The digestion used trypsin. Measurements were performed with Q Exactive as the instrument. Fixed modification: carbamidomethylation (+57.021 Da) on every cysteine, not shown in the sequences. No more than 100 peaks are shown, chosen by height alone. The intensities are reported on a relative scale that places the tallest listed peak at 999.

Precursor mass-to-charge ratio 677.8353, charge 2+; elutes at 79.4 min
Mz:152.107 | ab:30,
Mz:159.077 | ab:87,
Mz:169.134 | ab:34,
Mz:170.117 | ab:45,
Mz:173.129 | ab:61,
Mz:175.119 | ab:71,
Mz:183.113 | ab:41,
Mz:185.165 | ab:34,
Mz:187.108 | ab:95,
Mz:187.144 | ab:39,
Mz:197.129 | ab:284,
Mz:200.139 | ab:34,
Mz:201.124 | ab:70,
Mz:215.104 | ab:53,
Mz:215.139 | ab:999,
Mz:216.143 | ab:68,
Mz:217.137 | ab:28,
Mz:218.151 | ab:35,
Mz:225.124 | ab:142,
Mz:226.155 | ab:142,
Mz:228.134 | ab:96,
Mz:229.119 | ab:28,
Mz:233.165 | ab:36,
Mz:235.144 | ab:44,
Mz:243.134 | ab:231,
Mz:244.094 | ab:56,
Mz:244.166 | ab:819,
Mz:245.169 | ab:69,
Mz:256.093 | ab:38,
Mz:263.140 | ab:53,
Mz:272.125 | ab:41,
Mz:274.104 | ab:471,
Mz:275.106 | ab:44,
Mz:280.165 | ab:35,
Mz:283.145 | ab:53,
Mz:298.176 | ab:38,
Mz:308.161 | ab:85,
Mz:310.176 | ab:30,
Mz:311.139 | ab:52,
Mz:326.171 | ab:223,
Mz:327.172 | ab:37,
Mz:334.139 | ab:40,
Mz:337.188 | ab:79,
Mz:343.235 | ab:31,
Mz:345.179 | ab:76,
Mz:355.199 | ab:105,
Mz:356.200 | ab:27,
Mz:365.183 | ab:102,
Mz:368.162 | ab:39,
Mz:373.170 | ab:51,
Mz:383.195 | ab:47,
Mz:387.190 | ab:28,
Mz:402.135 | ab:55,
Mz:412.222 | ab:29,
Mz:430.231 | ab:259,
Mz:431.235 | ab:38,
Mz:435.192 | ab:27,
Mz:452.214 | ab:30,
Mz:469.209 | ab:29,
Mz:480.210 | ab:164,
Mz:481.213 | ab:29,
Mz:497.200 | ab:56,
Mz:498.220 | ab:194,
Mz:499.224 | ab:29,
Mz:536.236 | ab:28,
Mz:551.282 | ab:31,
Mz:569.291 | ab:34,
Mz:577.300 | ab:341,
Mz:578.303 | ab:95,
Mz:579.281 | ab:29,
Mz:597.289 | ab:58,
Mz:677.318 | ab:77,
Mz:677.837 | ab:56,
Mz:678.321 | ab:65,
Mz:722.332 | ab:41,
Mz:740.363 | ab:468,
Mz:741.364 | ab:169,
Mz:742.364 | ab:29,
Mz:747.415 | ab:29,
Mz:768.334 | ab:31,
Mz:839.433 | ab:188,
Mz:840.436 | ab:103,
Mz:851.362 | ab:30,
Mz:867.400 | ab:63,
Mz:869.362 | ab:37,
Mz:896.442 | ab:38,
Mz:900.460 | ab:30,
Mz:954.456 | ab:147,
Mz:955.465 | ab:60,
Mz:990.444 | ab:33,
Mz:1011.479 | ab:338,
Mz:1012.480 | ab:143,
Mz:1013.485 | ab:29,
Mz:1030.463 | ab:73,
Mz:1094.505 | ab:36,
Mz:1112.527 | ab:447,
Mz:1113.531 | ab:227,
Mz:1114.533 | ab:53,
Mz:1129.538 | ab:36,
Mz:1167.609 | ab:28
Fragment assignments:
y2 244.166
y4 430.231
y5 577.300
y6 740.363
y7 839.433
y8 954.456
y9 1011.479
y10 1112.527
b2 243.134
y2-H2O 226.155
y3-H2O 355.199
y4-H2O 412.222
b2-H2O 225.124
b3-H2O 326.171
b4-H2O 383.195
b5-H2O 498.220
b6-H2O 597.289
a2 215.139
TG internal 159.077
DV-CO internal 187.108
DV internal 215.104
VY-CO internal 235.144
TGD-H2O internal 256.093
VY internal 263.140
GDV internal 272.125
TGD internal 274.104
YF-CO internal 283.145
YF internal 311.139
FGE internal 334.139
YFG internal 368.162
TGDV internal 373.170
LTGD internal 387.190
GDVY internal 435.192
YFGE internal 497.200
a2 isotope 216.143
y2 isotope 245.169
TGD internal isotope 275.106
b3-H2O isotope 327.172
y3-H2O isotope 356.200
y4 isotope 431.235
b5-H2O isotope 499.224
y5 isotope 578.303
y6 isotope 741.364
y6 2nd isotope 742.364
y7 isotope 840.436
y8 isotope 955.465
y9 isotope 1012.480
y9 2nd isotope 1013.485
y10 isotope 1113.531
y10 2nd isotope 1114.533
Best match: ELTGDVYFGEPK (0.99)
Modified residues: none | Formula: C62H91N13O21 | Precursor mass error: +8.0 ppm | Matched intensity: 74% | Bond coverage: 8 of 11 | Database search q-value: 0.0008 | Neutral mass: 1353.656 Da